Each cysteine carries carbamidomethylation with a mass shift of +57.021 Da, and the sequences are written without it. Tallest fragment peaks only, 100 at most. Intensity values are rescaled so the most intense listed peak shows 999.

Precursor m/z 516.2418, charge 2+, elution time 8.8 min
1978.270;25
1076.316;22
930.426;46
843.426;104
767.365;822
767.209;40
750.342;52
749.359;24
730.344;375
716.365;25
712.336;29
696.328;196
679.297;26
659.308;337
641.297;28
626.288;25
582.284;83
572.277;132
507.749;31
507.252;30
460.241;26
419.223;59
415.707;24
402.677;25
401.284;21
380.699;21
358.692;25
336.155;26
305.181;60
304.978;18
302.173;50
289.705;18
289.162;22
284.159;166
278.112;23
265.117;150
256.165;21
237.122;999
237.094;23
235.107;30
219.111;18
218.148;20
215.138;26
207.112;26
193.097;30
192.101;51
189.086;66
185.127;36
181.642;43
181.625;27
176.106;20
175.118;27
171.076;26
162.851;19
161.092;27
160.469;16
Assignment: TYANYNSAK, probability 0.99
Mods: none
Calculated mass: 1030.4720 Da
Precursor error: -2.8 ppm
Explained intensity: 56%
Protein's organism: Saccharomyces cerevisiae
Measured neutral mass: 1030.469 Da
Stretches of unproven order: A8-K9
Ion assignments:
  218.148 y_2
  305.181 y_3
  419.223 y_4
  582.284 y_5
  696.328 y_6
  767.365 y_7
  930.426 y_8
  265.117 b_2
  336.155 b_3
  679.297 y_6-NH3
  749.359 y_7-H2O
  750.342 y_7-NH3
  237.122 a_2
  207.112 internal YA-CO
  235.107 internal YA
  278.112 internal NY

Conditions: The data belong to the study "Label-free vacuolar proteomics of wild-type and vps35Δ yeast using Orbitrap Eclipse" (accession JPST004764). organism=Saccharomyces cerevisiae. The sample: strain: BY4741; material: isolated vacuoles; genotype: wild type; time: stationary phase. Digest: trypsin. Note that the data were acquired on Orbitrap Eclipse with HCD fragmentation.